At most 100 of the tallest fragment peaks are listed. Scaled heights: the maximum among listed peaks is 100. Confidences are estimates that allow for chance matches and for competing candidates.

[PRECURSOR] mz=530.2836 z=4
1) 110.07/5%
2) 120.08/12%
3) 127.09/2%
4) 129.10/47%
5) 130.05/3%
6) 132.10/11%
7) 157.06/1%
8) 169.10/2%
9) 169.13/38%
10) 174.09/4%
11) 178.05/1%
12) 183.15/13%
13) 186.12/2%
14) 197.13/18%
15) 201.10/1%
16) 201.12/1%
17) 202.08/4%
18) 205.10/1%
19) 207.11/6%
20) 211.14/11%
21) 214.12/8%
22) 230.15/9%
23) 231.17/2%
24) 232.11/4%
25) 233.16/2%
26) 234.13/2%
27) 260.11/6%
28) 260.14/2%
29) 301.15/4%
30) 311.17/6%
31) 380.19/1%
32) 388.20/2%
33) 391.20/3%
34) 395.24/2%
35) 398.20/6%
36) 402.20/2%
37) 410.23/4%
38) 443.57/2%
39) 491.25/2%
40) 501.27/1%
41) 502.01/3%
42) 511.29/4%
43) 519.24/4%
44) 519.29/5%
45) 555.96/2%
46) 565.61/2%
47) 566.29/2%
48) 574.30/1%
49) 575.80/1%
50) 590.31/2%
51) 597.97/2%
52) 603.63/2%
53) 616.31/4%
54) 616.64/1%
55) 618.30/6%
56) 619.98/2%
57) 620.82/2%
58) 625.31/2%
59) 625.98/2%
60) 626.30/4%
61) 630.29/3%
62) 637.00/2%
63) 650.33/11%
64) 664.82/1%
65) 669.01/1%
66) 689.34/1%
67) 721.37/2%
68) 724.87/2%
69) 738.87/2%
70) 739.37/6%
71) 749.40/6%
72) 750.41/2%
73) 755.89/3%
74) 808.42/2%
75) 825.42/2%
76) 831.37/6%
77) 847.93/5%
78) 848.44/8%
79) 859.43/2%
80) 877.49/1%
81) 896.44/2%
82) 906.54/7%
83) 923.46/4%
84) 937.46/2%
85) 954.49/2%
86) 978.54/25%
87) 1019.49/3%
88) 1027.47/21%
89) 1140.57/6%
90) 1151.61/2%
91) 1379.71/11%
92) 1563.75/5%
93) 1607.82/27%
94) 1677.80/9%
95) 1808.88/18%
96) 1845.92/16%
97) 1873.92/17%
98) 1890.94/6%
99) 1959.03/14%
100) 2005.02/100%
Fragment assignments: 2005.02 y18, 169.13 PV-CO internal, 1607.82 y14, 978.54 y8, 197.13 PV internal, 1808.88 y16, 183.15 a2, 650.33 y5, 1379.71 y12, 132.10 y1, 211.14 b2, 1677.80 y15-NH3, 230.15 TK internal, 214.12 VN internal, 1140.57 b11, 398.20 PVNS internal, 739.37 b7, 749.40 y6, 1890.94 y17-NH3, 260.11 C(cam)V internal, 847.93 y15^2+, 519.29 y4, 519.24 VMKC(cam) internal, 232.11 C(cam)V-CO internal, 174.09 NS-CO internal, 301.15 VNS internal, 202.08 NS internal, 511.29 b5, 391.20 y3, 502.01 y18^4+, 755.89 y13^2+, 603.63 y16^3+, 388.20 KC(cam)V internal, 260.14 MK internal, 954.49 y17^2+, 721.37 b7-H2O, 231.17 y2, 896.44 y16-NH3^2+, 402.20 TKGD internal, 186.12 KG internal, 565.61 y15^3+, 575.80 y10^2+, 669.01 y18^3+, 877.49 y7
Call: LPVNSPMTKGDTKVMKC(cam)VL (confident)
Elemental formula: C91H160N24O27S3
Calculated monoisotopic mass: 2117.1047 Da
Intensity explained: 61%
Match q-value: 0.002
Source protein: Chromogranin-A (Chga, P26339)
Protein positions: 19-37
Taxon: Mus musculus

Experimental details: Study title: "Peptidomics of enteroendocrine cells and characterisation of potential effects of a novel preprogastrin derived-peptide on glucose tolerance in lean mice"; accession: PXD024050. Species: Mus musculus. Peptidomics of mouse enteroendocrine cells (FACS-purified NeuroD1/YFP-positive cells), gastrointestinal tissue and primary intestinal culture supernatants to identify novel gut-derived peptides. Designs include regional comparison along the gut, basal versus forskolin/IBMX/glucose-stimulated secretion, and lean versus high fat diet-fed mice. Selected candidate peptides were then tested in vivo for effects on glucose tolerance. Prep note: protease digestion skipped. The mass spectrometer used for acquisition was Q Exactive.